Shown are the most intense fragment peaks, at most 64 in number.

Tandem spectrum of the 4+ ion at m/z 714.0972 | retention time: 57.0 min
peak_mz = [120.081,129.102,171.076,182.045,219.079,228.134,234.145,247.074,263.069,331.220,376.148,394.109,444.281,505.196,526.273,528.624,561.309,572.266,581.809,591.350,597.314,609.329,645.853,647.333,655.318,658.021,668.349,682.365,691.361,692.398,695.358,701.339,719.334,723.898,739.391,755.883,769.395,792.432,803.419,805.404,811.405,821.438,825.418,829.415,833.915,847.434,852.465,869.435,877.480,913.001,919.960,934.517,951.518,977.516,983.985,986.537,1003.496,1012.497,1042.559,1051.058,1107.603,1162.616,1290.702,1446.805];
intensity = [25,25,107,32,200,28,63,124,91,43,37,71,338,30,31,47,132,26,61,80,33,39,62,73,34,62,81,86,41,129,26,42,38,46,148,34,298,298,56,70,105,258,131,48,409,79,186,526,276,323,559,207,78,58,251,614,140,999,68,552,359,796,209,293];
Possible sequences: {"DMM[Oxidation]DMLEFAGLHGVKPMIETFPLSK": "medium, 75%", "DM[Oxidation]MDMLEFAGLHGVKPMIETFPLSK": "very low, 20%", "DMMDM[Oxidation]LEFAGLHGVKPMIETFPLSK": "very low, 5%"}
Source protein: Enoyl reductase (ER) domain-containing protein (PPAR00522_LOCUS15430, A0A7S0VAU5)
Measured neutral mass: 2852.360 Da
Matched peaks (top candidate): y(2) at 234.145 | y(4) at 444.281 | y(5) at 591.350 | y(6) at 692.398 | y(7) at 821.438 | y(8) at 934.517 | y(10) at 1162.616 | y(10)(2+) at 581.809 | y(11) at 1290.702 | y(11)(2+) at 645.853 | y(13) at 1446.805 | y(13)(2+) at 723.898 | y(14)(2+) at 792.432 | y(14)(3+) at 528.624 | y(16)(2+) at 877.480 | y(17)(2+) at 913.001 | y(18)(2+) at 986.537 | y(18)(3+) at 658.021 | y(19)(2+) at 1051.058 | y(20)(2+) at 1107.603 | b(2) at 247.074 | b(3) at 394.109 | y(1)-H2O at 129.102 | y(7)-H2O at 803.419 | y(18)-H2O(2+) at 977.516 | y(19)-NH3(2+) at 1042.559 | a(2) at 219.079 | internal M[Oxidation]D at 263.069 | immonium F at 120.081

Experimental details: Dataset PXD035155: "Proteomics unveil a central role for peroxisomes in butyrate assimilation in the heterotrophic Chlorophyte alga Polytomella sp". The sample is from Polytomella sp. SAG 198.80. Conditions of this sample: strain: SAG 198.80; material: cells; medium: HBP medium with butyrate (1 gC/L); time: exponential growth phase. Cleavage enzyme: trypsin. Run on Q Exactive HF.